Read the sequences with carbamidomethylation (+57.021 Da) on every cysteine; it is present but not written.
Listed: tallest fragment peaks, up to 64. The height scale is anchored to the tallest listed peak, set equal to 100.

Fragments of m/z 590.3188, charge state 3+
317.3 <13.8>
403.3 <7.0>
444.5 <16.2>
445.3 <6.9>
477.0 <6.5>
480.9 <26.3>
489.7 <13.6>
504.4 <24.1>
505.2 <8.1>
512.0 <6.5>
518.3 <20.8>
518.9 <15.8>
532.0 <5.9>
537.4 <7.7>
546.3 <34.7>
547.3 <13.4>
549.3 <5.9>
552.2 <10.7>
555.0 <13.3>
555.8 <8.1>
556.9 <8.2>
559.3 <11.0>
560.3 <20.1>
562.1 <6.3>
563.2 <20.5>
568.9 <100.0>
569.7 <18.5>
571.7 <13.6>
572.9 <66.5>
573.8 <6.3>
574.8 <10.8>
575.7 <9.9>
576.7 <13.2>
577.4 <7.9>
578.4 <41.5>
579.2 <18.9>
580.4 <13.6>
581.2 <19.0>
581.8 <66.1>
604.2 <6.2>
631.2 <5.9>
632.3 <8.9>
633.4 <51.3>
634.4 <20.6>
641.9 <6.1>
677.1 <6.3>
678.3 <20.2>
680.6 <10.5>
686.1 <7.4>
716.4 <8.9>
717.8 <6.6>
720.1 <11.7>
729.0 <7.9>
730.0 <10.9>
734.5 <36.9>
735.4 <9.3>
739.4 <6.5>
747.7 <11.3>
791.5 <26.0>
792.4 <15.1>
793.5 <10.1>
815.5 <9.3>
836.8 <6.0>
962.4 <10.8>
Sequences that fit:
- LANHQLNPFTPLM(+15.99)TR - confident
Molecular formula: C78H125N23O22S; Theoretical neutral mass: 1767.9090 Da; Precursor mass error: +14.4 ppm; Matched intensity: 34%; Backbone bonds with an ion: 4 of 14; Order taken from the database: L1-N7, P8-F9, P11-M13, T14-R15
What each peak is: 317.3 [y5^2+], 489.7 [y8^2+], 518.3 [b9^2+ or y4-H2O], 546.3 [b5-H2O or y9^2+], 568.9 [b10^2+], 633.4 [y5], 634.4 [y5 M+1], 716.4 [y6-H2O], 734.5 [y6], 735.4 [y6 M+1], 747.7 [b13^2+], 791.5 [b7], 792.4 [b7 M+1]

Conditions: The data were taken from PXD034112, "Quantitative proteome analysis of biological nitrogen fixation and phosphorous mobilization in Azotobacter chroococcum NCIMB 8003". The sample: organism: Azotobacter chroococcum; strain: NCIMB 8003; material: cells. Enzyme used for proteolysis: trypsin. The fragmentation method was CID, and the measurements were made on Orbitrap Fusion. MS2 resolution: low (0.5 m/z tolerance).